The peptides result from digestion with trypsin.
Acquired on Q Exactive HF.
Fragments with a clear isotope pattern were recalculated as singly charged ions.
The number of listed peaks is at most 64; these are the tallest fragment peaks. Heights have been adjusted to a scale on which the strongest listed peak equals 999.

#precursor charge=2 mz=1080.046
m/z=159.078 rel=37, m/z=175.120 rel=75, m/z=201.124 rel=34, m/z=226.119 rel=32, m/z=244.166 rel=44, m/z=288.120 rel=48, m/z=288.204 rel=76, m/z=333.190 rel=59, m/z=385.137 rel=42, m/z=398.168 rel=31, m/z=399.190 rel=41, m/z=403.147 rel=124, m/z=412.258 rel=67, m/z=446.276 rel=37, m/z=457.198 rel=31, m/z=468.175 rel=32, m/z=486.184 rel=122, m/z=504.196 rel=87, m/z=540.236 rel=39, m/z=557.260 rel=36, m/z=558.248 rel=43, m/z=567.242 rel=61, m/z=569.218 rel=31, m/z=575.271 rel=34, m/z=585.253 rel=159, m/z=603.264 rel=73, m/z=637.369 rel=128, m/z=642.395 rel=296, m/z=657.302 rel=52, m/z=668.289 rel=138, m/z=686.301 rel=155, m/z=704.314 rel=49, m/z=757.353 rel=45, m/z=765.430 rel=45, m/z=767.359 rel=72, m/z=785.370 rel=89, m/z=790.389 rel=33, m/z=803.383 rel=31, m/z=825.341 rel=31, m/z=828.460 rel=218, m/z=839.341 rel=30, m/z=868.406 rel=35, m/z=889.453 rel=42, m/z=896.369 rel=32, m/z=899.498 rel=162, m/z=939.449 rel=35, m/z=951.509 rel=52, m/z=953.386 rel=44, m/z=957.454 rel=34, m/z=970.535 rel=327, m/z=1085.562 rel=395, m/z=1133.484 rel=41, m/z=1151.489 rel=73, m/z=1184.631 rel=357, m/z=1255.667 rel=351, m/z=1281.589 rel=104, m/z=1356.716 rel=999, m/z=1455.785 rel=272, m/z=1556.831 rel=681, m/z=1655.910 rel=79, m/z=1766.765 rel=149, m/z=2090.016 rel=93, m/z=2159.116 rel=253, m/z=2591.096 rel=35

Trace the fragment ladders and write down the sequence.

Precursor m/z 1080.046 at 2+ works out to 2158.077 Da neutral mass.

y ladder (C-terminus first), start = water + proton (19.018):
y1 175.120: +156.102 = R
y3 333.190: +158.070 = a gap (could be A + S, or G + T, in either order)
y4 446.276: +113.086 = L/I
y6 642.395: +196.119 = a gap (could be P + V, in either order)
y? 828.460: +186.065 = a gap (could be W, or A + D, or E + G, in either order)
y? 899.498: +71.038 = A
y? 970.535: +71.037 = A
y? 1085.562: +115.027 = D
y? 1184.631: +99.069 = V
y? 1255.667: +71.036 = A
y? 1356.716: +101.049 = T
y? 1455.785: +99.069 = V
y? 1556.831: +101.046 = T
y? 1655.910: +99.079 = V
Gap from the last y ion to MH+: 503.17 = a gap, not read here

The b ions, taken from the N-terminus, build up from a proton (1.007):
b2 159.078: +158.071 = a gap (could be A + S, or G + T, in either order)
b3 288.120: +129.042 = E
b4 403.147: +115.027 = D
b5 504.196: +101.049 = T
b6 603.264: +99.068 = V
b7 704.314: +101.050 = T
b8 803.383: +99.069 = V

These steps get as far as (158.071 Da)EDTVTVTAVDAA(186.065 Da)(196.119 Da)L(158.070 Da)R, leaving the gaps open. I and L are not distinguished.

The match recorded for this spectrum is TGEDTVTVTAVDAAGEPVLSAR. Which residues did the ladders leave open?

The gap of 158.071 is TG, calculated 158.069.
The gap of 186.065 is GE, calculated 186.064.
The gap of 196.119 is PV, calculated 196.121.
The gap of 158.070 is SA, calculated 158.069.
The peptide's calculated mass is 2158.075 Da.

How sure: 99%
Fragment matches:
b2+: 159.078
y1+: 175.120
TV internal: 201.124
b3+: 288.120
y3+: 333.190
b4-H2O+: 385.137
b4+: 403.147
y4+: 446.276
b5-H2O+: 486.184
b5+: 504.196
a6+: 575.271
b6-H2O+: 585.253
b6+: 603.264
y6+: 642.395
b7-H2O+: 686.301
b7+: 704.314
b8-H2O+: 785.370
b8+: 803.383
y8+: 828.460
y9+: 899.498
b10-H2O+: 957.454
y10+: 970.535
y11+: 1085.562
y12+: 1184.631
y13+: 1255.667
y14+: 1356.716
y15+: 1455.785
y16+: 1556.831
y17+: 1655.910